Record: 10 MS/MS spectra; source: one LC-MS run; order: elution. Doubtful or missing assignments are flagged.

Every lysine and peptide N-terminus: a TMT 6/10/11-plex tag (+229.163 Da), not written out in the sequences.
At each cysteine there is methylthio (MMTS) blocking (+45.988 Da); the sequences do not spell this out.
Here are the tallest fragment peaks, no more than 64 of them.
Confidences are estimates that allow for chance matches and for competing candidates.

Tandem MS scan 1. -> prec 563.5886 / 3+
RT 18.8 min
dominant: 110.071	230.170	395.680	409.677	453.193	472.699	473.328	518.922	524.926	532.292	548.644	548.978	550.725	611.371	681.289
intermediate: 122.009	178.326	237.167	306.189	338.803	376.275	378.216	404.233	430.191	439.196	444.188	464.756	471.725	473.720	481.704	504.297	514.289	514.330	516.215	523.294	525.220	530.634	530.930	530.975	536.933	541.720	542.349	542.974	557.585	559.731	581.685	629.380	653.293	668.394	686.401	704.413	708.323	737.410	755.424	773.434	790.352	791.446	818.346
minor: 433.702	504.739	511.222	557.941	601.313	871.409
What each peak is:
y1+ +K: 376.28
y2+ +P: 473.33
y2++: 237.17
y6+: 871.41
y7++ +H: 504.74
b2+ +SS: 404.23
b3+ +Q: 532.29
b4+ +C: 681.29
b5+ +H: 818.35
b5++: 409.68
b6++ +S: 453.19
b7++ +G: 481.70
b8++ +S: 525.22
y3-H3PO4+: 542.35
y4-H3PO4+: 629.38
y5-H3PO4+: 686.40
y6-H3PO4+: 773.43
b6-H2O++: 444.19
b7-H2O++: 472.70
b8-H2O++: 516.22
b9-H3PO4++: 559.73
a3+: 504.30
a4+: 653.29
a5+: 790.35
p-H3PO4+++: 530.93
p-H2O+++: 557.59
imm H: 110.07
cleaved tag: 230.17
Top candidate: SSQCHSGSS[Phospho]PK (probable); alternatively SSQCHS[Phospho]GSSPK (unlikely)
Same sequence; the site is what is uncertain.

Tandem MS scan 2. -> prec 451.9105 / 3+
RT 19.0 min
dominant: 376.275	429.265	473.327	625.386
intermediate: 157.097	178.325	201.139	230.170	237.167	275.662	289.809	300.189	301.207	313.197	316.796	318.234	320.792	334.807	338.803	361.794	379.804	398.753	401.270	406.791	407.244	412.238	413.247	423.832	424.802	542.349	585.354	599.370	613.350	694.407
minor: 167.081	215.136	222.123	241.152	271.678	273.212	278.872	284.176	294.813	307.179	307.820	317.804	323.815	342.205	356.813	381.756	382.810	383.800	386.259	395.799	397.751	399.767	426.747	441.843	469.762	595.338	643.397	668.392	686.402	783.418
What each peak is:
y1+ +K: 376.28
y2+ +P: 473.33
y2++: 237.17
b1+ +A: 301.21
b2+ +Q: 429.27
b4+ +PS: 613.35
y3-H3PO4+: 542.35
y3-H3PO4++: 271.68
y4-H3PO4+: 643.40
b2-NH3+: 412.24
b4-H2O+: 595.34
b6-H3PO4+: 783.42
a1+: 273.21
a2+: 401.27
a4+: 585.35
cleaved tag: 230.17
Top candidate: AQPSTS[Phospho]PK (confident)

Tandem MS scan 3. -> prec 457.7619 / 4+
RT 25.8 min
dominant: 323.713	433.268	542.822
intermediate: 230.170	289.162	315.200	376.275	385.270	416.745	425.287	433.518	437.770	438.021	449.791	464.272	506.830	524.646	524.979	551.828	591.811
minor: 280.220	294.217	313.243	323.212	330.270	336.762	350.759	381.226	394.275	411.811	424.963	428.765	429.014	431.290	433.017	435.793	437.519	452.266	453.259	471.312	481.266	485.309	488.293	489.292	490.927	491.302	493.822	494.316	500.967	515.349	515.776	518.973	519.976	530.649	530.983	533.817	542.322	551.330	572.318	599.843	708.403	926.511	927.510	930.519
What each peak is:
y1+ +K: 376.28
y3++ +NR: 323.71
y4++ +D: 381.23
y5++ +A: 416.75
y6++ +E: 481.27
b1++ +K: 294.22
b2++ +L: 350.76
b6++: 591.81
y2-NH3+: 515.35
y3-NH3++: 315.20
y7-H3PO4++: 515.78
y8-H3PO4++: 572.32
b3-H3PO4++: 385.27
b4-H3PO4++: 449.79
b5-H3PO4++: 485.31
b6-H3PO4++: 542.82
b7-H3PO4++: 599.84
p-H3PO4++++: 433.27
p-H2O++++: 453.26
cleaved tag: 230.17
p-H3PO4++++ isotope: 433.52
Top candidate: KLS[Phospho]EADNRK (confident)

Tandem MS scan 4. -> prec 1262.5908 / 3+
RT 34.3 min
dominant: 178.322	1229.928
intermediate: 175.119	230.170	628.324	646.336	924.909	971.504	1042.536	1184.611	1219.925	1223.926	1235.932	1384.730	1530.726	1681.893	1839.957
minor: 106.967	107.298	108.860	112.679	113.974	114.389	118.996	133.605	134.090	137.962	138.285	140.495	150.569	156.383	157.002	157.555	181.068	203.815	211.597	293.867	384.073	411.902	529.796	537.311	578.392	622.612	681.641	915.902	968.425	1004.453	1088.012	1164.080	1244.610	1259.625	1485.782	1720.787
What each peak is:
y1+ +R: 175.12
y8+: 971.50
y9+ +A: 1042.54
y11+ +AA: 1184.61
y13+ +TV: 1384.73
y14+ +T: 1485.78
y16+ +PV: 1681.89
y18+ +SA: 1839.96
y22++: 1164.08
y31++: 1530.73
b6-H3PO4+: 628.32
b19-H3PO4++: 924.91
b20-H3PO4++: 968.43
p-H3PO4+++: 1229.93
cleaved tag: 230.17
Top candidate: GGTGGS[Phospho]PGSSSSSGSSREDSAPVTTVAAAGQVQQQQR (unlikely); alternatively GGTGGSPGS[Phospho]SSSSGSSREDSAPVTTVAAAGQVQQQQR (unlikely); alternatively GGTGGSPGSSSSSGS[Phospho]SREDSAPVTTVAAAGQVQQQQR (unlikely); alternatively GGTGGSPGSS[Phospho]SSSGSSREDSAPVTTVAAAGQVQQQQR (unlikely)
Same sequence; the site is what is uncertain.

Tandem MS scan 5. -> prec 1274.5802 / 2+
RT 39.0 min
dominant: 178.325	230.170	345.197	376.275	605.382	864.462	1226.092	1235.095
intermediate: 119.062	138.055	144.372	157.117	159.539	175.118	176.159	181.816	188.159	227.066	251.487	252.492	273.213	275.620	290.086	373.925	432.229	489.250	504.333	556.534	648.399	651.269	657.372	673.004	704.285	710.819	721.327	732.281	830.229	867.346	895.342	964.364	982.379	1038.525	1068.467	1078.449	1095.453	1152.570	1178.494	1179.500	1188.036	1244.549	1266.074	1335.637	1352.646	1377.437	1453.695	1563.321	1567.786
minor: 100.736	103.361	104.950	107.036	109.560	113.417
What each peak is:
y1+ +K: 376.28
y2+ +Q: 504.33
y3+ +T: 605.38
y6+ +GSD: 864.46
y8+ +SS: 1038.53
y9+ +N: 1152.57
y11+ +AE: 1352.65
y12+ +T: 1453.70
b1+ +D: 345.20
b2+ +S: 432.23
b3+ +G: 489.25
b4+ +Y[Phospho]: 732.28
b5+ +Y: 895.34
b6+ +S: 982.38
b7+ +L: 1095.45
b6-H2O+: 964.36
b8-H2O+: 1178.49
a4+: 704.29
a5+: 867.35
p-NH3++: 1266.07
cleaved tag: 230.17
b8-H2O+ isotope: 1179.50
Top candidate: DSGY[Phospho]YSLTAENSSGSDTQK (confident)

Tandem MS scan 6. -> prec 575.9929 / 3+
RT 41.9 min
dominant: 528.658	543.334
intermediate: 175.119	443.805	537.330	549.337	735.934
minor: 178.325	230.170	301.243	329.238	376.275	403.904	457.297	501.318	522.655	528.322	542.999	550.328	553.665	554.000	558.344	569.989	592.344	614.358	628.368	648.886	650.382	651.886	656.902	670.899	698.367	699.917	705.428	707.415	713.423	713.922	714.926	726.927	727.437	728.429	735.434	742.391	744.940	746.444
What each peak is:
y1+ +R: 175.12
y5++: 443.81
y6++ +D: 501.32
b1+ +V: 329.24
b2+ +Q: 457.30
b3+ +T: 558.34
y9-H3PO4++: 650.38
b5-H3PO4+: 742.39
b6-H3PO4++: 550.33
b7-H3PO4++: 614.36
b8-H3PO4++: 670.90
b9-H3PO4++: 727.44
a1+: 301.24
p-H3PO4+++: 543.33
p-H2O+++: 569.99
cleaved tag: 230.17
Top candidate: VQTS[Phospho]DKQLLR (probable)

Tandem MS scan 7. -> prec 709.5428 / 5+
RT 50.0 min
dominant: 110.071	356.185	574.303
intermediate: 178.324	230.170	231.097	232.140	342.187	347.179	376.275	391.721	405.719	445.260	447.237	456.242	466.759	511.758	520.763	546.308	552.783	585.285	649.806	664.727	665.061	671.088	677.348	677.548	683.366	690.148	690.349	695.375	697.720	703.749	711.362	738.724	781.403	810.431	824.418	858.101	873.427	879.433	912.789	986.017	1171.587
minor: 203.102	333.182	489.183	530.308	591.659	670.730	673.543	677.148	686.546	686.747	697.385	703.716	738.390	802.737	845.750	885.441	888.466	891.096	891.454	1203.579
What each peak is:
y2+ +GR: 232.14
y6++: 466.76
y8++ +GD: 552.78
b3+ +ASG: 445.26
b4+ +E: 574.30
b5+ +H: 711.36
b5++: 356.19
b6+ +V: 810.43
b6++: 405.72
b7++ +T: 456.24
b8++ +E: 520.76
b9++ +E: 585.29
b10++ +E: 649.81
b5-H2O++: 347.18
b7-H2O++: 447.24
b8-H2O++: 511.76
b17-H3PO4++: 1171.59
a4+: 546.31
a5+: 683.37
internal TE-CO: 203.10
internal TE: 231.10
internal TEEE: 489.18
internal M[Oxidation]KDG: 677.35
imm H: 110.07
cleaved tag: 230.17
Top candidate: ASGEHVTEEEIES[Phospho]LM[Oxidation]KDGDKNNDGR (probable)

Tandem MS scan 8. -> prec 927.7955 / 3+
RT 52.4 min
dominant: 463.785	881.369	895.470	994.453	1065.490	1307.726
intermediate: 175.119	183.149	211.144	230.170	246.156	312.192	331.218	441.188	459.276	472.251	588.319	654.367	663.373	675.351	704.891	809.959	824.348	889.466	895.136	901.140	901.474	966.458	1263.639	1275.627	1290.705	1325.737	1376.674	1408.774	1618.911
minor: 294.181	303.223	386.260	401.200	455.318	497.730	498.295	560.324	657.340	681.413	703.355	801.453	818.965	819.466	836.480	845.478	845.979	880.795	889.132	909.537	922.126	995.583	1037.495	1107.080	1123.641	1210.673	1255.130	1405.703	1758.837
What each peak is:
y1+ +R: 175.12
y2+ +A: 246.16
y4+ +PE: 472.25
y6++ +PK: 463.79
y10+: 1405.70
y10++: 703.36
b1+ +T: 331.22
b2+ +Q: 459.28
b3+ +E: 588.32
b4+ +S: 675.35
b5+ +C: 824.35
b6+ +G: 881.37
b7+ +I: 994.45
b8+ +A: 1065.49
b10+ +PL: 1275.63
b11+ +T: 1376.67
y6-NH3+: 909.54
y7-H3PO4+: 995.58
y7-H3PO4++: 498.30
y8-H3PO4+: 1123.64
y9-H3PO4+: 1210.67
y10-H3PO4+: 1307.73
y10-H3PO4++: 654.37
y11-H3PO4+: 1408.77
y11-H3PO4++: 704.89
y13-H3PO4+: 1618.91
y13-H3PO4++: 809.96
y14-H3PO4++: 845.48
b4-H2O+: 657.34
a1+: 303.22
a3+: 560.32
a7+: 966.46
a8+: 1037.50
p-H3PO4+++: 895.14
p-NH3+++: 922.13
internal PL-CO: 183.15
internal PL: 211.14
internal PLT-H2O: 294.18
internal PLT: 312.19
internal PK: 455.32
internal PKPE: 681.41
cleaved tag: 230.17
y14-H3PO4++ isotope: 845.98
Top candidate: TQESCGIAPLTPSQS[Phospho]PKPEAR (confident)

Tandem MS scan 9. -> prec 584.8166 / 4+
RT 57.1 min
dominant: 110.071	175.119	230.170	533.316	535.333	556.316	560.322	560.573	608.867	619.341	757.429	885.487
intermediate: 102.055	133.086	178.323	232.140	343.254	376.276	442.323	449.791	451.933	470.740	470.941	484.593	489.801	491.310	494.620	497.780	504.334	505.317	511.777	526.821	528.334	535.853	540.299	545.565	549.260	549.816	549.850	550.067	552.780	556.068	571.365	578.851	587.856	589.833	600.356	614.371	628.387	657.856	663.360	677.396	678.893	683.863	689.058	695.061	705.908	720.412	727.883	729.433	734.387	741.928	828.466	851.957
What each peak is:
y1+ +R: 175.12
y10++: 657.86
y11+++ +H: 484.59
b1+ +L: 343.25
b2+ +V: 442.32
b3+ +E: 571.37
b4+ +G: 628.39
b5+ +E: 757.43
b6+ +A: 828.47
b7+ +G: 885.49
b8++ +H: 511.78
y9-H3PO4++: 535.33
y10-H3PO4++: 608.87
y11-H3PO4++: 677.40
y12-H3PO4++: 705.91
a5+: 729.43
p-H3PO4++++: 560.32
imm E: 102.06
imm H: 110.07
cleaved tag: 230.17
p-H3PO4++++ isotope: 560.57
Top candidate: LVEGEAGHFLTSRVS[Phospho]LRR (unlikely); alternatively LVEGEAGHFLTS[Phospho]RVSLRR (unlikely); alternatively LVEGEAGHFLT[Phospho]SRVSLRR (unlikely)
Same sequence; the site is what is uncertain.

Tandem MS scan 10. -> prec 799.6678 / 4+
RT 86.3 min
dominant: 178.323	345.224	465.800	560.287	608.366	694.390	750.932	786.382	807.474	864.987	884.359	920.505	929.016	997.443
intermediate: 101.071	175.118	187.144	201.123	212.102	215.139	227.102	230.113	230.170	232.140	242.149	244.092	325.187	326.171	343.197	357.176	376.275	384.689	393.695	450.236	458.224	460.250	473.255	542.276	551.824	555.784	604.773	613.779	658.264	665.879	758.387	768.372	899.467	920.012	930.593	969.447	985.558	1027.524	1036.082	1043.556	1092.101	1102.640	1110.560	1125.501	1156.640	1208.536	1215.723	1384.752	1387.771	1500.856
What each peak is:
y1+ +R: 175.12
y2+ +G: 232.14
y3+ +I: 345.22
y4+ +D: 460.25
y6+ +KI: 930.59
y6++: 465.80
y8+ +GD: 1102.64
y8++: 551.82
y9+ +L: 1215.72
y9++: 608.37
y10++ +D: 665.88
y11+ +G: 1387.77
y11++: 694.39
y12+ +L: 1500.86
y12++: 750.93
y13++ +I: 807.47
y14++ +D: 864.99
y15++ +Q: 929.02
y16++ +L: 985.56
y17++ +T: 1036.08
b4+: 658.26
b6+ +PE: 884.36
b7+ +L: 997.44
b8+ +Q: 1125.50
y15-H2O++: 920.01
y15-NH3++: 920.51
b3-H3PO4+: 473.26
b4-H3PO4+: 560.29
b6-H3PO4+: 786.38
b7-H3PO4+: 899.47
b8-H3PO4+: 1027.52
b9-H2O+: 1208.54
a7+: 969.45
internal TL-CO: 187.14
internal QT-H2O: 212.10
internal TL: 215.14
internal PE: 227.10
internal QT: 230.11
internal LQ: 242.15
internal QD: 244.09
internal LQT-H2O: 325.19
internal LQT: 343.20
internal LQD: 357.18
internal TLQD: 458.22
imm Q: 101.07
cleaved tag: 230.17
Top candidate: S[Phospho]SSSPELQTLQDILGDLGDKIDIGR (possible); alternatively SS[Phospho]SSPELQTLQDILGDLGDKIDIGR (unlikely); alternatively SSS[Phospho]SPELQTLQDILGDLGDKIDIGR (unlikely); alternatively SSSS[Phospho]PELQTLQDILGDLGDKIDIGR (unlikely)
Same sequence; the site is what is uncertain.

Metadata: In terms of species, the sample is from Mus musculus. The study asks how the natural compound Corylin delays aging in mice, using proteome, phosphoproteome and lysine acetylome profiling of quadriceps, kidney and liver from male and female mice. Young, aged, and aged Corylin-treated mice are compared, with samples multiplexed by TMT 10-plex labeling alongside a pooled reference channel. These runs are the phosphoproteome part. Recorded for this sample: strain: C57BL/6J; material: quadriceps muscle; extract: TiO2 phosphopeptide enrichment (acetyl-lysine flow-through); sex: female; mixed groups: young, aged, aged + Corylin, pooled reference. The digest was prepared with trypsin. The peptides were measured on Orbitrap Fusion Lumos.